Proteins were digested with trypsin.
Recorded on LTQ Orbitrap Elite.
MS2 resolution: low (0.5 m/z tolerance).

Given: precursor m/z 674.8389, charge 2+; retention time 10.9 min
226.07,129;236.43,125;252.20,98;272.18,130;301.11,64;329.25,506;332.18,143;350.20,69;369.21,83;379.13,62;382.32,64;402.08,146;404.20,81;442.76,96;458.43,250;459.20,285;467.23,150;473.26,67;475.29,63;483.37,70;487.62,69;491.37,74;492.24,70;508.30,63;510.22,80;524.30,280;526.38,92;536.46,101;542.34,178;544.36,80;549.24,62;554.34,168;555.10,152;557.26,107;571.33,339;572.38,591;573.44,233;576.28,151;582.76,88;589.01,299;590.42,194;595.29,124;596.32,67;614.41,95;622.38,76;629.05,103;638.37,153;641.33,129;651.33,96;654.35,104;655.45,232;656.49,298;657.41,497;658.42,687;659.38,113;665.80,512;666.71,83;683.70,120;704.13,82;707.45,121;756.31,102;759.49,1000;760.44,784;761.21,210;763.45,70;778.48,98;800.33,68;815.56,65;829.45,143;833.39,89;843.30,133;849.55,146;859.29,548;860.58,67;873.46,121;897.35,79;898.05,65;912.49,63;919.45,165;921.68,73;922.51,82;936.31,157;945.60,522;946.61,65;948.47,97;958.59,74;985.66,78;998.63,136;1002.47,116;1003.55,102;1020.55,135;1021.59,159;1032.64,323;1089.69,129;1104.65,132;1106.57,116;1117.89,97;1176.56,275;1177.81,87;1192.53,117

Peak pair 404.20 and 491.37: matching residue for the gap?
Gap: 87.17 | Match: serine (S) | Residue mass: 87.03

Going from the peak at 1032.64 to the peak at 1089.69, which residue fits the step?
That is a gap of 57.05, so it matches glycine (G) (residue mass 57.02).

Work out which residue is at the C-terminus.
R (arginine).

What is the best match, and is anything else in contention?
TASGSSVTSLEGPR
Certainty: 99%

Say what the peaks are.
y2 +PR (272.18), y3 +G (329.25), y4 +E (458.43), y5 +L (571.33), y6 +S (658.42), y7 +T (759.49), y9 +SV (945.60), y10 +S (1032.64), y11 +G (1089.69), y12 +S (1176.56), y12(2+) (589.01), b5 (404.20), b6 +S (491.37), b7 +V (590.42), b9 +TS (778.48), b11 +LE (1020.55), y5-NH3 (554.34), b6-H2O (473.26), b7-H2O (572.38), b10-H2O (873.46), b11-H2O (1002.47), prec-H2O(2+) (665.80), b7-H2O isotope (573.44), y6 isotope (659.38), y9 isotope (946.61)

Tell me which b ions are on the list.
b5, b6, b7, b9 and b11.

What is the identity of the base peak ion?
The ion y7 gives the peak at m/z 759.49; it corresponds to the last 7 residues (TSLEGPR), charge 1+.